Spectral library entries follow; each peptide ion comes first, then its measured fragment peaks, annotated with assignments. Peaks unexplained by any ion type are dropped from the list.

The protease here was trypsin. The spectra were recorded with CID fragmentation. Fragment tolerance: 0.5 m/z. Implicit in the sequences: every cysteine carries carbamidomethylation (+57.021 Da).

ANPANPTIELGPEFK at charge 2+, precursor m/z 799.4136
283.1 10 b3
354.0 7 b4
451.0 13 b5-NH3
468.0 10 b5
577.1 9 y5
690.2 8 y6
707.3 100 y13²⁺
779.1 9 b8
819.1 13 y7
820.1 7 y7+i
1130.3 39 y10
1131.2 32 y10+i
1244.3 7 y11
How sure: 0.99

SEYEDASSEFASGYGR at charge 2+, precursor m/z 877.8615
452.1 61 y4
539.1 100 y5
540.1 37 y5+i
610.1 81 y6
611.1 34 y6+i
695.0 32 b6
757.2 85 y7
758.1 37 y7+i
769.9 82 y14²⁺
782.1 33 b7
886.1 35 y8
973.2 56 y9
974.1 38 y9+i
1060.2 68 y10
1061.2 52 y10+i
How sure: 0.99

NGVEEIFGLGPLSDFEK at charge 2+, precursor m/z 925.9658
538.1 9 y4
625.0 25 y5 or b6-NH3
642.1 12 b6
772.1 16 b7-NH3
789.2 14 b7
835.1 39 y7
836.1 19 y7+i
846.0 10 b8
892.2 100 y8
893.2 66 y8+i
941.2 12 b9-H2O
959.2 36 b9
998.2 9 b10-H2O
999.2 10 b10-NH3
1005.1 12 y9
1016.2 23 b10
1017.2 10 b10+i
1062.2 40 y10
1063.3 33 y10+i
1209.2 38 y11
1210.2 33 y11+i
1226.2 8 b12
1322.4 10 y12
How sure: 0.99